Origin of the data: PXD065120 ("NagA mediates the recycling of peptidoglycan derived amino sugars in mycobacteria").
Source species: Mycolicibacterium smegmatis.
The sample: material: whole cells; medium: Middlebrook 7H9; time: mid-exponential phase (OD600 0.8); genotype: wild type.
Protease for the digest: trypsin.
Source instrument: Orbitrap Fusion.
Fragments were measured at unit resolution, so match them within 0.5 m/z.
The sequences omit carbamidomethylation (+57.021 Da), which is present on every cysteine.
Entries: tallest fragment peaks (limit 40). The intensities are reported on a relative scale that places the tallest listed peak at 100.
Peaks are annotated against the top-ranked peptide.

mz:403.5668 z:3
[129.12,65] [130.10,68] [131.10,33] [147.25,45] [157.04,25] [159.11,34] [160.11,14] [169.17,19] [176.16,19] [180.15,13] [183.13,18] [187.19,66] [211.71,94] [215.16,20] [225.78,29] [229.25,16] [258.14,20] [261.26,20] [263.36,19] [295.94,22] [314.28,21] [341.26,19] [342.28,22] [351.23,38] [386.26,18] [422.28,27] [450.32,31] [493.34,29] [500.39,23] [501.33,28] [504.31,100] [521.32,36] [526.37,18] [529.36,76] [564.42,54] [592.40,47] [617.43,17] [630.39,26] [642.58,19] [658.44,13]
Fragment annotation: 129.12 (a1); 176.16 (b3++); 225.78 (b4++); 261.26 (b5++); 351.23 (b3); 386.26 (y3-NH3); 422.28 (a4); 450.32 (b4); 504.31 (y4); 521.32 (b5); 592.40 (b6); 617.43 (y5)
Best candidate: RHGVAAITLDR
Certainty: near certain
Competing matches: nothing close
Modifications: none; Calculated monoisotopic mass: 1207.6786 Da; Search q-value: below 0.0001; Source protein: Aminotransferase class IV (dat, I7GEU9); Residues: 124-134; Protein's organism: Mycolicibacterium smegmatis; Residues the ladder does not order: R1-G3, T8-R11